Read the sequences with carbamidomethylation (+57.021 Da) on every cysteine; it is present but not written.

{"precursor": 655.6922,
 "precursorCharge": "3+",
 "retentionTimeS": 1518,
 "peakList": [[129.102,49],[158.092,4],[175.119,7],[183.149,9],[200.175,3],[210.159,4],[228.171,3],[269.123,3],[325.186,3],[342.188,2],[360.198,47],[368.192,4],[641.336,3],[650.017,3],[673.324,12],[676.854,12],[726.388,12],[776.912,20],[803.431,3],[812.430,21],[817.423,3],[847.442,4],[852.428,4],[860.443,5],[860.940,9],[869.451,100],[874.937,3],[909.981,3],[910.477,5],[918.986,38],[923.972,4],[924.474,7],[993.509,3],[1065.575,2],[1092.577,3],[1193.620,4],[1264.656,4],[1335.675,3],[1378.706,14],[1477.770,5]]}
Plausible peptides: {"KVNATVAQQRPVPTDQGR": "almost certain, 99%"}
Modified residues: none; Molecular formula: C82H141N29O27; Error: -0.2 ppm; Matched intensity: 72%; Neutral mass: 1964.055 Da; Order not fixed by the main ion series: Q8-R10, P11-V12, P13-D15, Q16-G17
Fragment ions: 175.119 y1; 360.198 y3; 673.324 y6; 869.451 y8; 641.336 y11++; 676.854 y12++; 726.388 y13++; 776.912 y14++; 812.430 y15++; 918.986 y17++; 228.171 b2; 803.431 b15++; 158.092 y1-NH3; 342.188 y3-H2O; 1335.675 y12-NH3; 860.443 y16-H2O++; 860.940 y16-NH3++; 909.981 y17-H2O++; 910.477 y17-NH3++; 210.159 b2-H2O; 325.186 b3-NH3; 200.175 a2; 650.017 precursor-NH3+++

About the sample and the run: Digested with trypsin. Acquisition was done on Orbitrap Fusion.